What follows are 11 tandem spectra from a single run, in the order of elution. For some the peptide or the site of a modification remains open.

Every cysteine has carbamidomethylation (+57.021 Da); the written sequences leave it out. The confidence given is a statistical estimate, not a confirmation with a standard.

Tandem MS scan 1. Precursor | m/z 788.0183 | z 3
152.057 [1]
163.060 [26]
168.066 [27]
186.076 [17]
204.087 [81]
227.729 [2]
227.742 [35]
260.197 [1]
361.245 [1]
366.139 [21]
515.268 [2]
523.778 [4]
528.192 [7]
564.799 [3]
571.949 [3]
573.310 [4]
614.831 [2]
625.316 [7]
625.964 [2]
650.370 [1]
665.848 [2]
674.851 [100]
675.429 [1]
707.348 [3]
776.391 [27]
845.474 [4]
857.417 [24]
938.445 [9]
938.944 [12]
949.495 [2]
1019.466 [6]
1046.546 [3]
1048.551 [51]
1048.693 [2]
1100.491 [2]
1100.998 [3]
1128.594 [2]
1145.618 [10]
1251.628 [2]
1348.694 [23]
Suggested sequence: VPGN(+1216.42)QTSTTLK, probability 0.90
Assignments: 168.066 -> HexNAc-2H2O, 186.076 -> HexNAc-H2O, 204.087 -> HexNAc, 260.197 -> y2, 361.245 -> y3, 366.139 -> HexHexNAc, 515.268 -> y10-17(2+), 523.778 -> y10(2+), 528.192 -> Hex2HexNAc, 571.949 -> Y3(3+), 573.310 -> Y0(2+), 625.964 -> Y4(3+), 650.370 -> y6, 674.851 -> Y1(2+), 776.391 -> Y2(2+), 857.417 -> Y3(2+), 938.445 -> Y4(2+), 938.944 -> Y4(2+) 13C, 949.495 -> y9, 1019.466 -> Y5(2+), 1046.546 -> y10, 1145.618 -> Y0, 1348.694 -> Y1

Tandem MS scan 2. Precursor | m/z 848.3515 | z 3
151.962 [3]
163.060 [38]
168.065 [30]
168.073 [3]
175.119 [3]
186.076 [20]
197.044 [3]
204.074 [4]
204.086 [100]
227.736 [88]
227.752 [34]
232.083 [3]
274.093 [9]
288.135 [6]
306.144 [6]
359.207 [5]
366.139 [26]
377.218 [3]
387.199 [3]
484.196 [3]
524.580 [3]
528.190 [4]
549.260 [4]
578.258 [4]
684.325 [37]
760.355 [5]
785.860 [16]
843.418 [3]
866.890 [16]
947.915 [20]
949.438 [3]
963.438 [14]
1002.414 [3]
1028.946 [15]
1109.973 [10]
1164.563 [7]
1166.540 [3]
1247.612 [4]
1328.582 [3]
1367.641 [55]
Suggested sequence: FGTVPN(+1378.48)GSTER, probability 0.90
Assignments: 168.065 -> HexNAc-2H2O, 175.119 -> y1, 186.076 -> HexNAc-H2O, 204.086 -> HexNAc, 288.135 -> b3-18, 306.144 -> b3, 366.139 -> HexHexNAc, 387.199 -> b4-18, 528.190 -> Hex2HexNAc, 549.260 -> y5, 578.258 -> Y3(3+), 684.325 -> Y1(2+), 760.355 -> b8, 785.860 -> Y2(2+), 866.890 -> Y3(2+), 947.915 -> Y4(2+), 1028.946 -> Y5(2+), 1164.563 -> Y0, 1367.641 -> Y1

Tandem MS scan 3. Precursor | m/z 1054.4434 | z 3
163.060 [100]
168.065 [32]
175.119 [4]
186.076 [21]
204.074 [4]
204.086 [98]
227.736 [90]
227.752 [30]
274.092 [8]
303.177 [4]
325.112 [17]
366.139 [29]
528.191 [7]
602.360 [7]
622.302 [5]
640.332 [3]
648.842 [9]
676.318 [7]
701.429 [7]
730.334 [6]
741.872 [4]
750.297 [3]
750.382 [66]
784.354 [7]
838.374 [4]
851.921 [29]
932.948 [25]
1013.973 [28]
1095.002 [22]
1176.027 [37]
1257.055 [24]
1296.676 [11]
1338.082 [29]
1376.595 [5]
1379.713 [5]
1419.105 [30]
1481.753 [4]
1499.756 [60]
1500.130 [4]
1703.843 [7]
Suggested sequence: WTGHNVTVVQR carrying about 1865 Da of N-glycan of unsettled composition, probability 0.90
Assignments: 168.065 -> HexNAc-2H2O, 175.119 -> y1, 186.076 -> HexNAc-H2O, 204.086 -> HexNAc, 303.177 -> y2, 366.139 -> HexHexNAc, 528.191 -> Hex2HexNAc, 602.360 -> y5, 622.302 -> Y3(3+), 648.842 -> Y0(2+), 676.318 -> Y4(3+), 701.429 -> y6, 730.334 -> Y5(3+), 750.382 -> Y1(2+), 851.921 -> Y2(2+), 932.948 -> Y3(2+), 1013.973 -> Y4(2+), 1095.002 -> Y5(2+), 1296.676 -> Y0, 1499.756 -> Y1

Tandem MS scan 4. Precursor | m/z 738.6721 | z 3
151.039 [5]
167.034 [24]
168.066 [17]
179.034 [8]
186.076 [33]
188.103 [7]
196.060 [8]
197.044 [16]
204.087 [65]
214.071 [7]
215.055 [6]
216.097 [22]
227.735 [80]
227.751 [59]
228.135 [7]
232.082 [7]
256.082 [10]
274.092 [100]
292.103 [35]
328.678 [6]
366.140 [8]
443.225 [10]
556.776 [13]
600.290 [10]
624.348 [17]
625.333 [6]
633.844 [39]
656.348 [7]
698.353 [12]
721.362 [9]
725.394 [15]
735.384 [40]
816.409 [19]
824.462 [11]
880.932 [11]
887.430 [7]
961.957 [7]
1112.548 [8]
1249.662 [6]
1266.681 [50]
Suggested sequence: unknown

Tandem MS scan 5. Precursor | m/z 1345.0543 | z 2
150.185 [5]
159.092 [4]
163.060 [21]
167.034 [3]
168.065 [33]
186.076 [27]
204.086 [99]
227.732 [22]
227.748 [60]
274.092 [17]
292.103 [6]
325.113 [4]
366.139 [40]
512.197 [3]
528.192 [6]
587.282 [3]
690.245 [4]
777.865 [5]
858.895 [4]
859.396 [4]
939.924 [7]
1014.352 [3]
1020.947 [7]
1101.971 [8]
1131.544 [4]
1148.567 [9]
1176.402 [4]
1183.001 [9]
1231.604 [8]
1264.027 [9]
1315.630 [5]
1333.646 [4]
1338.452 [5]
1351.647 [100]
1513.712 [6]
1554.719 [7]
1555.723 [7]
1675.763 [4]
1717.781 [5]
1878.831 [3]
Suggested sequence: none found

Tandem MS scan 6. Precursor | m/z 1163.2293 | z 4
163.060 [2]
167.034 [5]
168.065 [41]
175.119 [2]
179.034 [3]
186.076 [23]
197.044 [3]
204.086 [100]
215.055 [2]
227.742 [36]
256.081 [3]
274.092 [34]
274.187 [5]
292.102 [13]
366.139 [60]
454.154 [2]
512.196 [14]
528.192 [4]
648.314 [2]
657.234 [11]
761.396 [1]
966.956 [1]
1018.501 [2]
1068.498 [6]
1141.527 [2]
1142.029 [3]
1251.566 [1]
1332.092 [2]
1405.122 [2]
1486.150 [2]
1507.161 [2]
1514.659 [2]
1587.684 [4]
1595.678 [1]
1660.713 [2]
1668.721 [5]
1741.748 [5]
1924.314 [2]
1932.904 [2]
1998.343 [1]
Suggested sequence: SPQSN(+2715.96)GTSGVEQICVDVR with an M+1 precursor, probability 0.90
Assignments: 168.065 -> HexNAc-2H2O, 175.119 -> y1, 186.076 -> HexNAc-H2O, 204.086 -> HexNAc, 274.092 -> NeuAc-H2O, 274.187 -> y2, 292.102 -> NeuAc, 366.139 -> HexHexNAc, 512.196 -> HexHexNAcFuc, 528.192 -> Hex2HexNAc, 648.314 -> y5, 657.234 -> HexHexNAcNeuAc, 761.396 -> y6, 966.956 -> Y0(2+), 1018.501 -> y8, 1068.498 -> Y1(2+), 1141.527 -> Y1+Fuc(2+), 1142.029 -> Y1+Fuc(2+) 13C, 1332.092 -> Y4(2+), 1932.904 -> Y0

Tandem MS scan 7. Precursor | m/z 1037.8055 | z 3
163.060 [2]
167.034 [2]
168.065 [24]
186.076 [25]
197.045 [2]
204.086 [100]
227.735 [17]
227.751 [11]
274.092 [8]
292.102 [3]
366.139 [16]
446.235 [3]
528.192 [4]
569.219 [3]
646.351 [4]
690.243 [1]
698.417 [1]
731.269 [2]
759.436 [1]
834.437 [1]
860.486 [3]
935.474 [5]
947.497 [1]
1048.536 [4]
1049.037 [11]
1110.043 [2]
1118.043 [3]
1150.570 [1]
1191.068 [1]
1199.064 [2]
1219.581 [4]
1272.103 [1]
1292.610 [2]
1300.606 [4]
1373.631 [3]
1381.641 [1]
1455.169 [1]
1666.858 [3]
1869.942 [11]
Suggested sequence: LSLSENYTLSINNAK carrying about 1445 Da of N-glycan of unsettled composition, probability 0.90
Assignments: 168.065 -> HexNAc-2H2O, 186.076 -> HexNAc-H2O, 204.086 -> HexNAc, 366.139 -> HexHexNAc, 446.235 -> y4, 528.192 -> Hex2HexNAc, 646.351 -> y6, 759.436 -> y7, 860.486 -> y8, 935.474 -> Y1(2+), 1110.043 -> Y2+Fuc(2+), 1118.043 -> Y3(2+), 1199.064 -> Y4(2+), 1666.858 -> Y0, 1869.942 -> Y1

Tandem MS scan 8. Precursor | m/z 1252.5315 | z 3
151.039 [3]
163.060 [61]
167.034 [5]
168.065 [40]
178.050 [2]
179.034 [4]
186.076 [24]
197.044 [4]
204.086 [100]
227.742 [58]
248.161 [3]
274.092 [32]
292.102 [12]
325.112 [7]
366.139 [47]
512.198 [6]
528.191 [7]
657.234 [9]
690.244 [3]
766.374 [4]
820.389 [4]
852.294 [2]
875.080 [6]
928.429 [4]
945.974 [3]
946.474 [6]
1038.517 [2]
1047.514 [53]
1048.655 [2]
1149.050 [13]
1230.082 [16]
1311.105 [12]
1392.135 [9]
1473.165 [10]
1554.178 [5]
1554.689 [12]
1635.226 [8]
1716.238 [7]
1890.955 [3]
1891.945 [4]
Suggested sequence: unassigned

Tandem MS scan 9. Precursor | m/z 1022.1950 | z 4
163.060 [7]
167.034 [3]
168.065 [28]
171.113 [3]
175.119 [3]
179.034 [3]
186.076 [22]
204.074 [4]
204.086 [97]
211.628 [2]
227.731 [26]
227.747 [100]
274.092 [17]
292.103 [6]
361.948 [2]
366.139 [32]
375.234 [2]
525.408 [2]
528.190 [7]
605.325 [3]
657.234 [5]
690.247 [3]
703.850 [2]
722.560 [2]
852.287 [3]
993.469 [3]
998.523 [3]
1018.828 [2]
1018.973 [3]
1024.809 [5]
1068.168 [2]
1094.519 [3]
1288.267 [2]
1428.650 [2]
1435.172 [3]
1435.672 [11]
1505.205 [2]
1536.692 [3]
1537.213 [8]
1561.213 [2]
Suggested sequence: GIASLTM(+15.99)DTHEAVVGNYTCEVTELSR carrying about 1216 Da of N-glycan of unsettled composition, probability 0.90
Assignments: 168.065 -> HexNAc-2H2O, 171.113 -> b2, 175.119 -> y1, 186.076 -> HexNAc-H2O, 204.086 -> HexNAc, 366.139 -> HexHexNAc, 375.234 -> y3, 528.190 -> Hex2HexNAc, 605.325 -> y5, 993.469 -> y8, 1018.973 -> b19(2+), 1024.809 -> Y1(3+), 1094.519 -> y9, 1428.650 -> y12, 1435.172 -> Y0(2+), 1435.672 -> Y0(2+) 13C, 1536.692 -> Y1(2+)

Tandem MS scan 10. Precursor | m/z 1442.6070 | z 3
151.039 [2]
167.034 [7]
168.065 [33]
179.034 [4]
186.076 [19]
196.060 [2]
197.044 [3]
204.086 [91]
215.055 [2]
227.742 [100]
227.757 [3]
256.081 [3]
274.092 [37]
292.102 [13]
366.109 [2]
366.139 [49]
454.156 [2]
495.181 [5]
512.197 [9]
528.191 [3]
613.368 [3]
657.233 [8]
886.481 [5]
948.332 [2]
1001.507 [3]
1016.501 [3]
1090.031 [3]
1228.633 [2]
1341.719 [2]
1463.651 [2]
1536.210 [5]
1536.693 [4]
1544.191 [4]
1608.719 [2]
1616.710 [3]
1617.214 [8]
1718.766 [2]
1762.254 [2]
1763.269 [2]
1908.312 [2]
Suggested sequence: none found

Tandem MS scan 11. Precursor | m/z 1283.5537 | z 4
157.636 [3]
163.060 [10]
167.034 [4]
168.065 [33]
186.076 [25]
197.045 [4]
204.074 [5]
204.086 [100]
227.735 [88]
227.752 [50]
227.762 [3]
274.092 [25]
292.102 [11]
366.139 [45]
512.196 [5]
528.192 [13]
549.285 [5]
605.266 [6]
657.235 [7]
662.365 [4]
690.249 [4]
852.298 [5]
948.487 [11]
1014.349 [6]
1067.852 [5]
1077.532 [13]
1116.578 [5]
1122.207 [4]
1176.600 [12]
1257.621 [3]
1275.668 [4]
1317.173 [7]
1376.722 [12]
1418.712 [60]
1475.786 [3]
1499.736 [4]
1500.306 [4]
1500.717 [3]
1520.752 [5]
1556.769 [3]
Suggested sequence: GSQGQFPLTQNVTVVEGGTAILTCR with an N-glycan of about 2497 Da, composition not settled, taking the precursor as the M+1 isotope peak, probability 0.90
Assignments: 168.065 -> HexNAc-2H2O, 186.076 -> HexNAc-H2O, 204.086 -> HexNAc, 366.139 -> HexHexNAc, 512.196 -> HexHexNAcFuc, 528.192 -> Hex2HexNAc, 549.285 -> y4, 605.266 -> b6, 662.365 -> y5, 948.487 -> y9, 1067.852 -> Y3(3+), 1077.532 -> y10, 1176.600 -> y11, 1257.621 -> b12, 1275.668 -> y12, 1317.173 -> Y0(2+), 1376.722 -> y13, 1418.712 -> Y1(2+), 1475.786 -> y14

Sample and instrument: Protease: trypsin. Fragmentation was carried out by HCD.